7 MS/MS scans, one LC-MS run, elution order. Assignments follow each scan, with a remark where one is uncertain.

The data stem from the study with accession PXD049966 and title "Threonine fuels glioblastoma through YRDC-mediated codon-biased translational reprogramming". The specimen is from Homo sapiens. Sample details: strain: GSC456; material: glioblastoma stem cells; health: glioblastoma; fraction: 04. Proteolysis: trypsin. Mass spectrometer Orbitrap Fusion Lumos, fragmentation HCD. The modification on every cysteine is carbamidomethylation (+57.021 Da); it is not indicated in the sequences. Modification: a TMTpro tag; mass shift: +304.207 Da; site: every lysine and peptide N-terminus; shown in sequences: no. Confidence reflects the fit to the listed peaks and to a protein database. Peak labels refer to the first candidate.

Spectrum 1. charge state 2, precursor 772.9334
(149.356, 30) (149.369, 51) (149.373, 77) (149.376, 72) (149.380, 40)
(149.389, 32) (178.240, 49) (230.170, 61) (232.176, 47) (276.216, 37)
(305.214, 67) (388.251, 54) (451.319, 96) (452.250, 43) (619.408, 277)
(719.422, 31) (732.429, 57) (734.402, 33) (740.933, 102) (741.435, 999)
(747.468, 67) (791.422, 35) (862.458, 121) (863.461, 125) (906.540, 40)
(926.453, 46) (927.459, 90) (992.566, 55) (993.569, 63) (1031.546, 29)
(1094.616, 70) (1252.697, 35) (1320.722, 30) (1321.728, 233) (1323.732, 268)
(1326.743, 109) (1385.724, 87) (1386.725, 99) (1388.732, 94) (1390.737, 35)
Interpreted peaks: 451.319 -> y(1) +K, 619.408 -> y(3) +PA, 747.468 -> y(5) +GA, 992.566 -> y(8) +SGT, 452.250 -> b(1) +M(ox), 926.453 -> b(7), 734.402 -> b(5)-64, 791.422 -> b(6)-64, 862.458 -> b(7)-64, 740.933 -> p-64(2+), 305.214 -> intact tag, 863.461 -> b(7)-64 iso1, 993.569 -> y(8) iso1
Peptide matches:
- M(ox)TSGTGAPAK - 0.80
Precursor neutral mass: 1543.852 Da

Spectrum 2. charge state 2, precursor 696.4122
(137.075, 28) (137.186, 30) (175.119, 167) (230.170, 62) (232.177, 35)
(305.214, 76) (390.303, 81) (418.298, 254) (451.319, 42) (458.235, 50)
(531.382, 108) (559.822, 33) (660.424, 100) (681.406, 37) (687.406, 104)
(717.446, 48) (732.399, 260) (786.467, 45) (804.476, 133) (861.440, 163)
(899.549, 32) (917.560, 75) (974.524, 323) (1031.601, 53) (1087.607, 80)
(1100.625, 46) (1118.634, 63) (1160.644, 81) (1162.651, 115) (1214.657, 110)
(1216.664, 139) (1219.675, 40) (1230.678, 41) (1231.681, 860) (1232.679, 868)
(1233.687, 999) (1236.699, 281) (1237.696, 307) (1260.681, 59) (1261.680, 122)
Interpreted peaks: 175.119 -> y(1) +R, 732.399 -> y(7), 861.440 -> y(8) +E, 974.524 -> y(9) +I, 418.298 -> b(1) +L, 531.382 -> b(2) +I, 660.424 -> b(3) +E, 717.446 -> b(4) +G, 804.476 -> b(5) +S, 917.560 -> b(6) +I, 1031.601 -> b(7) +N, 1118.634 -> b(8) +S, 458.235 -> y(4)-17, 786.467 -> b(5)-18, 899.549 -> b(6)-18, 1100.625 -> b(8)-18, 390.303 -> a(1), 687.406 -> p-18(2+), 305.214 -> intact tag
Peptide matches:
- LIEGSINSVR - 0.99
Elemental formula: C54[13C]7H107N15[15N]2O19 | Theoretical neutral mass: 1390.8105 Da | Bonds covered: 9 of 9 | From protein: Actin-related protein 2/3 complex subunit 4 (ARPC4, P59998) | Protein's organism: Homo sapiens | Precursor neutral mass: 1390.810 Da | Residues the ladder does not order: none

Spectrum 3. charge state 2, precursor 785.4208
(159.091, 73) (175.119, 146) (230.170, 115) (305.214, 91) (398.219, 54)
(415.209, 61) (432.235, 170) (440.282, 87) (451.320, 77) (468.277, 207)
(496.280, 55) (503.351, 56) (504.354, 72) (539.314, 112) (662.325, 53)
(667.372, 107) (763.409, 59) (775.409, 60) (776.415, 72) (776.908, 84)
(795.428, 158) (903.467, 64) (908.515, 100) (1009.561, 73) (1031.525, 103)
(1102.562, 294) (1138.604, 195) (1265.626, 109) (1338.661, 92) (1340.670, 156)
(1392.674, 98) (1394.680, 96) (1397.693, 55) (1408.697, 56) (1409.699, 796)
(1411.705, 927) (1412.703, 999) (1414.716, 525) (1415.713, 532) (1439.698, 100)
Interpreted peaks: 175.119 -> y(1) +R, 432.235 -> y(3) +WA, 662.325 -> y(5) +TE, 775.409 -> y(6) +L, 903.467 -> y(7) +Q, 1031.525 -> y(8) +Q, 1102.562 -> y(9) +A, 468.277 -> b(1) +Y, 539.314 -> b(2) +A, 667.372 -> b(3) +Q, 795.428 -> b(4) +Q, 908.515 -> b(5) +L, 1009.561 -> b(6) +T, 1138.604 -> b(7) +E, 415.209 -> y(3)-17, 440.282 -> a(1), 776.415 -> p-18(2+), 776.908 -> p-17(2+), 159.091 -> immonium W, 305.214 -> intact tag
Peptide matches:
- YAQQLTEWAR - 0.99
Elemental formula: C65[13C]7H109N17[15N]2O20 | Theoretical neutral mass: 1568.8272 Da | Bonds covered: 8 of 9 | From protein: Protein kinase C and casein kinase substrate in neurons protein 2 (PACSIN2, Q9UNF0) | Protein's organism: Homo sapiens | Precursor neutral mass: 1568.827 Da | Residues the ladder does not order: W8-A9

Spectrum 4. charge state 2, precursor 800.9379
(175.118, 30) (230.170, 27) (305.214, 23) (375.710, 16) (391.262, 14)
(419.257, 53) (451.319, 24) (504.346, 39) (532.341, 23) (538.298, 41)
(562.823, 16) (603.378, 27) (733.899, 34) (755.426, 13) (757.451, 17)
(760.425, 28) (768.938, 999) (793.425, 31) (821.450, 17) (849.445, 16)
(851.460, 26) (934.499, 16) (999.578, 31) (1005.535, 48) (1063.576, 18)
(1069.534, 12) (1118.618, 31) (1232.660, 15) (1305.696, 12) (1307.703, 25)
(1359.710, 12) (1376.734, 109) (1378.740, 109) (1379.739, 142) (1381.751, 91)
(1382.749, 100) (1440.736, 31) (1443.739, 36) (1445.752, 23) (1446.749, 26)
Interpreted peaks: 175.118 -> y(1) +R, 538.298 -> y(4) +VTY, 851.460 -> y(7) +ALE, 1069.534 -> y(9) +AM(ox), 419.257 -> b(1) +N, 532.341 -> b(2) +I, 603.378 -> b(3) +A, 821.450 -> b(5) +M(ox)A, 1063.576 -> b(7) +LE, 934.499 -> y(8)-64, 1005.535 -> y(9)-64, 1118.618 -> y(10)-64, 757.451 -> b(5)-64, 999.578 -> b(7)-64, 391.262 -> a(1), 504.346 -> a(2), 768.938 -> p-64(2+), 305.214 -> intact tag
Peptide matches:
- NIAM(ox)ALEVTYR - 0.90
Elemental formula: C64[13C]7H118N16[15N]2O21S | Theoretical neutral mass: 1599.8615 Da | Bonds covered: 7 of 10 | From protein: ATP synthase peripheral stalk subunit b, mitochondrial (ATP5PB, P24539) | Protein's organism: Homo sapiens | Precursor neutral mass: 1599.861 Da | Residues the ladder does not order: L6-E7, V8-Y10

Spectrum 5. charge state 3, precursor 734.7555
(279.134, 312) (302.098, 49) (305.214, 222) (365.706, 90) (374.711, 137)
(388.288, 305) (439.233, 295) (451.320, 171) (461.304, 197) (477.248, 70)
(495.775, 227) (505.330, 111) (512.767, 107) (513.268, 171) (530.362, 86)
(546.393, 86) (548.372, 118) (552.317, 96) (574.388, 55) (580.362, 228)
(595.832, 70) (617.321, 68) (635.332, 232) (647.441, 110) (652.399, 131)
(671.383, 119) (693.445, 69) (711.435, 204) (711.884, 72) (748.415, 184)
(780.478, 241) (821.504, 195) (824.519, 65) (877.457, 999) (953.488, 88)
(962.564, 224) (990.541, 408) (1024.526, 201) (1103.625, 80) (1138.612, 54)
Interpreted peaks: 279.134 -> y(2) +PY, 711.435 -> y(3) +K, 824.519 -> y(4) +I, 635.332 -> b(3) +ENS, 748.415 -> b(4) +I, 877.457 -> b(5) +E, 990.541 -> b(6) +I, 1103.625 -> b(7) +L, 962.564 -> b(12)(2+), 617.321 -> b(3)-18, 647.441 -> int. TIK, 305.214 -> intact tag
Peptide matches:
- ENSIEILSSTIKPY - 0.99
Elemental formula: C87[13C]14H166N18[15N]4O31 | Theoretical neutral mass: 2201.2440 Da | Bonds covered: 8 of 13 | From protein: CXXC motif containing zinc binding protein (CZIB, Q9NWV4) | Protein's organism: Homo sapiens | Precursor neutral mass: 2201.245 Da | Residues the ladder does not order: E1-S3, S8-T10, P13-Y14

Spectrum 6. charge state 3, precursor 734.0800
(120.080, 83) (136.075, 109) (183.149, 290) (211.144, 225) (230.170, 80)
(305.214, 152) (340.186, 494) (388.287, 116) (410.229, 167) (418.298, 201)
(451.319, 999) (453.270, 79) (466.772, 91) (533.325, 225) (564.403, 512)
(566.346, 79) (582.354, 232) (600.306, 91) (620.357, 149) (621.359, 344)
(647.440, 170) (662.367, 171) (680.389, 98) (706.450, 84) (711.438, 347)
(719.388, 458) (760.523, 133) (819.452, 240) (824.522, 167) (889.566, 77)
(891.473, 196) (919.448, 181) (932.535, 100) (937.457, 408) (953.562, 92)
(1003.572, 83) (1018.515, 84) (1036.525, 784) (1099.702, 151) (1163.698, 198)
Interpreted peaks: 451.319 -> y(1) +K, 566.346 -> y(2) +D, 680.389 -> y(3) +N, 620.357 -> b(3) +SID, 819.452 -> b(5) +QA, 932.535 -> b(6) +L, 1003.572 -> b(7) +A, 120.080 -> immonium F, 305.214 -> intact tag
Peptide matches:
- SIDQALAQLEFNDK - 0.90
Elemental formula: C85[13C]14H160N20[15N]4O31 | Theoretical neutral mass: 2199.2032 Da | Bonds covered: 7 of 13 | From protein: Large ribosomal subunit protein uL22m (MRPL22, Q9NWU5) | Protein's organism: Homo sapiens | Precursor neutral mass: 2199.218 Da | Residues the ladder does not order: S1-D3, Q4-A5, Q8-F11

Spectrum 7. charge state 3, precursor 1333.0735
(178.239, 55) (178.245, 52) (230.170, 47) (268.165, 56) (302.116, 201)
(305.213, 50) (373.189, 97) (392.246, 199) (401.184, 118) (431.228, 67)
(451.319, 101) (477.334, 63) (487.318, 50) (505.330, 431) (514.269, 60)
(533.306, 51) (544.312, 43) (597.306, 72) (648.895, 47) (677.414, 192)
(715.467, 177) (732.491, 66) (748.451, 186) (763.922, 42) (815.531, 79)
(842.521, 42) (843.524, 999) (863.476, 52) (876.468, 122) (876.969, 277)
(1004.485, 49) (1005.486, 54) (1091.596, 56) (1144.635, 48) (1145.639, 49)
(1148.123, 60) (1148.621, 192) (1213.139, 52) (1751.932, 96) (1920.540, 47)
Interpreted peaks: 451.319 -> y(1) +K, 677.414 -> y(3) +PE, 748.451 -> y(4) +A, 863.476 -> y(5) +D, 1751.932 -> y(10), 876.468 -> y(10)(2+), 1148.123 -> y(15)(2+), 392.246 -> b(1) +S, 505.330 -> b(2) +L, 715.467 -> b(4) +PL, 843.524 -> b(5) +Q, 1144.635 -> b(8) +PGM(ox), 487.318 -> b(2)-18, 477.334 -> a(2), 815.531 -> a(5), 268.165 -> int. PGI, 302.116 -> int. PGM(ox), 401.184 -> int. PGM(ox)V, 431.228 -> int. PGIY, 514.269 -> int. PGM(ox)VI, 544.312 -> int. PGIYI, 1004.485 -> int. PEDDKD, 305.213 -> intact tag, 876.969 -> y(10)(2+) iso1, 1005.486 -> int. PEDDKD iso1, 1145.639 -> b(8) iso1, 1148.621 -> y(15)(2+) iso1
Peptide matches:
- SLPLQPGM(ox)VITIEPGIYIPEDDKDAPEK isolated at M+3 - 0.75
- SLPLQP(ox)GMVITIEPGIYIPEDDKDAPEK isolated at M+3 - 0.15
From protein: Xaa-Pro aminopeptidase 3 (XPNPEP3, Q9NQH7) | Protein's organism: Homo sapiens | Precursor neutral mass: 3996.199 Da (M+3 peak)